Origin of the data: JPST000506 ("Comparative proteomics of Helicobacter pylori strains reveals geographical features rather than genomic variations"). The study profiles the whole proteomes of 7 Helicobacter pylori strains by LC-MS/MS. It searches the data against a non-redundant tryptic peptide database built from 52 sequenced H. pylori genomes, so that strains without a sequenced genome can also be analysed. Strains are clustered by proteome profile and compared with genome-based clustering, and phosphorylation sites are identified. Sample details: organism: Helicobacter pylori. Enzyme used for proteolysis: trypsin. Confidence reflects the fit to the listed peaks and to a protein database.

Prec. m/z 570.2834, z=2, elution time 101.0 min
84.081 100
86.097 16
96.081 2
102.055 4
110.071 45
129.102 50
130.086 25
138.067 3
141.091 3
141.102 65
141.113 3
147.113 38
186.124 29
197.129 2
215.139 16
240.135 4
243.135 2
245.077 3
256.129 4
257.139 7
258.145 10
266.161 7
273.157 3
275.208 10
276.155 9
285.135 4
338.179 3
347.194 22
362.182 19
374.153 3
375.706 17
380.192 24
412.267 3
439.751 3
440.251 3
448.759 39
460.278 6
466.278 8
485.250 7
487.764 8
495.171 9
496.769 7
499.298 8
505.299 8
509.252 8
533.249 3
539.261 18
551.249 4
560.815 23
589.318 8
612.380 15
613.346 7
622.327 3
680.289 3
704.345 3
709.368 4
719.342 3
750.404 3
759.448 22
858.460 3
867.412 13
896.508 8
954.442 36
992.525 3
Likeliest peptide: K(cam)SYDEIAEK
Confidence: 0.55
Next best: (cam)-KSYDEIAEK (0.35)
Too few site-determining ions to place the modification firmly.
Fragment annotation, assuming the first: 147.11: y1; 276.16: y2; 347.19: y3; 460.28: y4; 589.32: y5; 704.35: y6; 867.41: y7; 954.44: y8; 273.16: b2; 551.25: b4; 680.29: b5; 129.10: y1-H2O; 130.09: y1-NH3; 258.15: y2-H2O; 256.13: b2-NH3; 495.17: int. SYDE; 84.08: imm. K-NH3; 86.10: imm. L/I; 102.06: imm. E